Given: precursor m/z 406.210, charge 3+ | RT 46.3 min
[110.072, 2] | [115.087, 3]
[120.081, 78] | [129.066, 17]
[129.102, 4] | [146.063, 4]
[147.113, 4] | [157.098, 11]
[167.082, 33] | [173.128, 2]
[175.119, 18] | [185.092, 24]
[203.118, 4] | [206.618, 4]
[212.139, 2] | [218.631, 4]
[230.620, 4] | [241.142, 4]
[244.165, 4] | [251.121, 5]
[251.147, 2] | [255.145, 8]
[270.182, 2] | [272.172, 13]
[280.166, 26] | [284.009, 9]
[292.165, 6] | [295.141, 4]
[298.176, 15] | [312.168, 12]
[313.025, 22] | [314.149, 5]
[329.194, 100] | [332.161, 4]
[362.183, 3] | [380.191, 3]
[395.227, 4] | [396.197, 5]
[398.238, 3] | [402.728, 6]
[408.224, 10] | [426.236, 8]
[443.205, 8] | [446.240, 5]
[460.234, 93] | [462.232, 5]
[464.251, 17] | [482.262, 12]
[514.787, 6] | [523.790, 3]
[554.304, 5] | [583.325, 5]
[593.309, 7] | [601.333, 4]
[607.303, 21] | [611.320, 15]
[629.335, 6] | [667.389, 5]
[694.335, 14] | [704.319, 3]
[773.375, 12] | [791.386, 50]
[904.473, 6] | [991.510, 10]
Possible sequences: {"GAPSLPSFMGPR": "almost certain"}
Calculated monoisotopic mass: 1215.6070 Da; Matched intensity: 78%; Bond coverage: 10 of 11; Source protein: Leucine zipper putative tumor suppressor 2 (LZTS2, Q9BRK4); Location: 157-168
Annotation:
[110.072, 2] <none> | [115.087, 3] <none>
[120.081, 78] <Imm-F> | [129.066, 17] <b2>
[129.102, 4] <none> | [146.063, 4] <none>
[147.113, 4] <none> | [157.098, 11] <internal PS-CO>
[167.082, 33] <internal PS-H2O> | [173.128, 2] <none>
[175.119, 18] <y1> | [185.092, 24] <internal PS>
[203.118, 4] <none> | [206.618, 4] <none>
[212.139, 2] <none> | [218.631, 4] <none>
[230.620, 4] <y4(2+)> | [241.142, 4] <none>
[244.165, 4] <none> | [251.121, 5] <none>
[251.147, 2] <none> | [255.145, 8] <y2-NH3>
[270.182, 2] <none> | [272.172, 13] <y2>
[280.166, 26] <internal PSL-H2O> | [284.009, 9] <none>
[292.165, 6] <none> | [295.141, 4] <b4-H2O>
[298.176, 15] <internal PSL> | [312.168, 12] <y3-NH3>
[313.025, 22] <none> | [314.149, 5] <internal PSF-H2O>
[329.194, 100] <y3> | [332.161, 4] <internal PSF>
[362.183, 3] <none> | [380.191, 3] <none>
[395.227, 4] <internal PSLP> | [396.197, 5] <y7(2+)>
[398.238, 3] <a5> | [402.728, 6] <none>
[408.224, 10] <b5-H2O> | [426.236, 8] <b5>
[443.205, 8] <y4-NH3> | [446.240, 5] <none>
[460.234, 93] <y4> | [462.232, 5] <none>
[464.251, 17] <none> | [482.262, 12] <internal PSLPS>
[514.787, 6] <none> | [523.790, 3] <none>
[554.304, 5] <none> | [583.325, 5] <none>
[593.309, 7] <none> | [601.333, 4] <none>
[607.303, 21] <y5> | [611.320, 15] <none>
[629.335, 6] <internal PSLPSF> | [667.389, 5] <none>
[694.335, 14] <y6> | [704.319, 3] <none>
[773.375, 12] <y7-H2O> | [791.386, 50] <y7>
[904.473, 6] <y8> | [991.510, 10] <y9>

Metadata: Organism: Homo sapiens. Digestion enzyme: trypsin. Fragmentation method: HCD.